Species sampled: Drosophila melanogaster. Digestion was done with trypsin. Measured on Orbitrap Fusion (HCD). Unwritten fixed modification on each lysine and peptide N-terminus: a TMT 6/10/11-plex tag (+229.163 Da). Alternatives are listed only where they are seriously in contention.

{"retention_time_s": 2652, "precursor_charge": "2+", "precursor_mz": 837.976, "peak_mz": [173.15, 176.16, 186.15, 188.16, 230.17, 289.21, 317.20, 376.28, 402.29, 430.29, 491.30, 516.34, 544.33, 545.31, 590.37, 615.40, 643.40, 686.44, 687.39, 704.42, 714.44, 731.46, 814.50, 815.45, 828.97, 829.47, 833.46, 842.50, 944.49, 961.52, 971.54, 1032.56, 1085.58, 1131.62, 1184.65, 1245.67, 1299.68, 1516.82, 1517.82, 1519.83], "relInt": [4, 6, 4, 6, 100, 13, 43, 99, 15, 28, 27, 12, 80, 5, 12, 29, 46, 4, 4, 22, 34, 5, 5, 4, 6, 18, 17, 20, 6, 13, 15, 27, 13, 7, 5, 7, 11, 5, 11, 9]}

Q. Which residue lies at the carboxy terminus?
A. K = lysine.

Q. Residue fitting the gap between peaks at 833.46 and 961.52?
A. The gap comes to 128.06. The residue that fits is glutamine (Q), residue mass 128.06.

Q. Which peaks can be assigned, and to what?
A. 230.17 whole tag, 376.28 y1, 544.33 b3, 643.40 b4, 317.20 b1, 714.44 b5, 615.40 a4, 430.29 b2, 491.30 y2, 1032.56 y7, 704.42 y4, 842.50 b6, 829.47 precursor-NH3²⁺, 833.46 y5, 402.29 a2, 971.54 b7, 961.52 y6, 289.21 a1, 1085.58 b8, 516.34 a3, 590.37 y3, 1299.68 b10, 1245.67 y9, 1131.62 y8, 944.49 y6-NH3, 828.97 precursor-H2O²⁺, 814.50 a6, 1184.65 b9, 686.44 a5, 687.39 y4-NH3, 815.45 y5-H2O

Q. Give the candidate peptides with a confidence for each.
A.
  SLNVAQENVDK, probability 0.99

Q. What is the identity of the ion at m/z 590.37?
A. Peak m/z 590.37 -> y3: the last 3 residues (VDK), charge 1+.

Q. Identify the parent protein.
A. Carnitine O-Acetyl-Transferase, isoform A (CRAT, Q9VI16), residues 425 to 435; the same sequence is also encoded elsewhere (other genes: 1).